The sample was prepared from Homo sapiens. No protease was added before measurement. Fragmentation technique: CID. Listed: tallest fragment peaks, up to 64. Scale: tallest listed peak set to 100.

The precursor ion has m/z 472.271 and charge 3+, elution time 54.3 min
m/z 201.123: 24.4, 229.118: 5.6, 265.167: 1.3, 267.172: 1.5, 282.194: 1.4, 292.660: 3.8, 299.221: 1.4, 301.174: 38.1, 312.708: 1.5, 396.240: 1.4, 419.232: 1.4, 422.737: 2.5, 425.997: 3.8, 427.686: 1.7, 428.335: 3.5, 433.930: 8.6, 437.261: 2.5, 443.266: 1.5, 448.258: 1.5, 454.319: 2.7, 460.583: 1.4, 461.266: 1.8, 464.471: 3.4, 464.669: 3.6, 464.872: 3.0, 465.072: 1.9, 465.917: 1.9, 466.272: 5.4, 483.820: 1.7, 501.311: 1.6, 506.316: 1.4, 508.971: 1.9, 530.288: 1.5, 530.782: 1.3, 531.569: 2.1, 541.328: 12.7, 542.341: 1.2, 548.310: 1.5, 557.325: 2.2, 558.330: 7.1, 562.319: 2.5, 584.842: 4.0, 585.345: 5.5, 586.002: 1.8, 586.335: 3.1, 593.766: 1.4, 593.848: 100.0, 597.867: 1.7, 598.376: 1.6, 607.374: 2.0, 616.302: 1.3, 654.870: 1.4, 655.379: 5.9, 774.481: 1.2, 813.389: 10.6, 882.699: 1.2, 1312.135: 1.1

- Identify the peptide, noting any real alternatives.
  DIANARAKKLIDS (confidence 0.99)

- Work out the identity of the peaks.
  a2 at 201.12, b2 at 229.12, y12+++ at 433.93, parent-H2O+++ at 466.27, y9++ at 501.31, b10++ at 541.33, y5-H2O at 557.33, y10++ at 558.33, y11-H2O++ at 584.84, y11-NH3++ at 585.35, y11++ at 593.85, b11++ at 597.87, b12++ at 655.38, y7 at 774.48